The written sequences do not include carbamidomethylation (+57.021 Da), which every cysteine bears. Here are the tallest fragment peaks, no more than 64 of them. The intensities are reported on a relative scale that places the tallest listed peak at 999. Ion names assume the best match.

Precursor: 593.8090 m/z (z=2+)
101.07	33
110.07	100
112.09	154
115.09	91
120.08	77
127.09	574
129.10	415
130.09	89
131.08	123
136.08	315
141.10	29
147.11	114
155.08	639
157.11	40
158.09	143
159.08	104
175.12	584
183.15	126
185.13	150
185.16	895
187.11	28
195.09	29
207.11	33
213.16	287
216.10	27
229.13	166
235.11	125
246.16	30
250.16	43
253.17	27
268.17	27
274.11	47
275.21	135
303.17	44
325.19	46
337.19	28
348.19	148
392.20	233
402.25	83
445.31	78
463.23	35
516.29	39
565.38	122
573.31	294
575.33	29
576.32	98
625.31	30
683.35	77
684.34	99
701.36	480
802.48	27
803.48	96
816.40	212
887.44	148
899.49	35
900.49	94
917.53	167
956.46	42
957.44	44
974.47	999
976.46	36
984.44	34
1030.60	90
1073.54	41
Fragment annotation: 175.12 is y1 +R; 402.25 is y4 +GGL; 516.29 is y5 +N; 573.31 is y6 +G; 701.36 is y7 +Q; 816.40 is y8 +D; 887.44 is y9 +A; 974.47 is y10 +S; 1073.54 is y11 +V; 213.16 is b2 +IV; 157.11 is y1-H2O; 158.09 is y1-NH3; 684.34 is y7-NH3; 956.46 is y10-H2O; 957.44 is y10-NH3; 185.16 is a2; 131.08 is int. SA-CO; 159.08 is int. SA; 187.11 is int. VS; 274.11 is int. SAD; 101.07 is Q immonium; 112.09 is R-NH3 immonium
Shortlist:
1) IVSADQGNGGLR - 0.99
Modified residues: none
Precursor mass error: -5.7 ppm
Explained intensity: 50%
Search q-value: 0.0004
Organism: Neurospora crassa
Order taken from the database: G9-L11

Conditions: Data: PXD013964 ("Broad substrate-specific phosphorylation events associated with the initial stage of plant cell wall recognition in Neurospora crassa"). The sample originates from Neurospora crassa. Experimental condition: strain: FGSC 2489; genotype: wild type; medium: Vogel's salts, pre-grown on 2% sucrose; treatment: cellobiose; dose: 0.5%; time: 2 minute. Protease: trypsin. The instrument used was Q Exactive.